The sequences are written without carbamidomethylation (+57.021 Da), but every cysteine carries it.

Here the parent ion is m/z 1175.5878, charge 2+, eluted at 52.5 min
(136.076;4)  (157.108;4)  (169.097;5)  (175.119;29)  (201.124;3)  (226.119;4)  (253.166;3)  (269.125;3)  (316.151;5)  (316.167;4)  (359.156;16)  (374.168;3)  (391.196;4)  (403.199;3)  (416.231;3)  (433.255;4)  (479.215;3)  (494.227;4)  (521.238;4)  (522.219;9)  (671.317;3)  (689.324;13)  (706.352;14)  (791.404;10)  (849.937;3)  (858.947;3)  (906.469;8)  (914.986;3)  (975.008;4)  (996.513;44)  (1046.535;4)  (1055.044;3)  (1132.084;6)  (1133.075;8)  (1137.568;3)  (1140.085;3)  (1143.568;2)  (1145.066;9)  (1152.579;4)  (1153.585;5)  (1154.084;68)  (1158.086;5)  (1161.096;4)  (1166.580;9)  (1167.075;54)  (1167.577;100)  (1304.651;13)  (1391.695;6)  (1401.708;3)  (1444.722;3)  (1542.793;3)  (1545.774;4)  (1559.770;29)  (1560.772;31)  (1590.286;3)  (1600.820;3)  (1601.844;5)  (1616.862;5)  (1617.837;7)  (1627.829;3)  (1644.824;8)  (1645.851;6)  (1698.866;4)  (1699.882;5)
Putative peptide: (carb)-TVDYIRPASPATETVPAFSER
ID confidence: 99%
Modified residues: carbamylation on the N-terminus; Explained intensity: 72%; Precursor neutral mass: 2349.161 Da
Peak annotations: 136.08 (Y immonium), 157.11 (y1-H2O), 169.10 (internal PA), 175.12 (y1), 201.12 (internal TV), 226.12 (b2-H2O), 316.17 (internal PAF), 359.16 (b3), 374.17 (y3-NH3), 391.20 (y3), 403.20 (internal PAFS), 433.26 (internal YIR), 494.23 (a4), 521.24 (y4-NH3), 522.22 (b4), 689.32 (y6-NH3), 706.35 (y6), 791.40 (b6), 849.94 (y16-NH3++), 906.47 (y8), 914.99 (y17++), 996.51 (y18++), 1046.54 (b9), 1143.57 (b10), 1166.58 (prec-H2O++), 1167.08 (prec-NH3++), 1167.58 (prec-NH3++ 13C), 1304.65 (y12), 1391.70 (y13), 1444.72 (b13), 1545.77 (b14), 1559.77 (y15), 1560.77 (y15 13C), 1644.82 (b15), 1698.87 (y16-NH3), 1699.88 (y16-NH3 13C)

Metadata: Sample source (organism): Homo sapiens. Conditions of this sample: clinical group: histologically normal; time: adult; material: monocytes; extract: basic reversed-phase peptide fractionation; method: basic reversed-phase fractionation, LTQ Orbitrap Elite; fraction: 10. Fragmentation | HCD.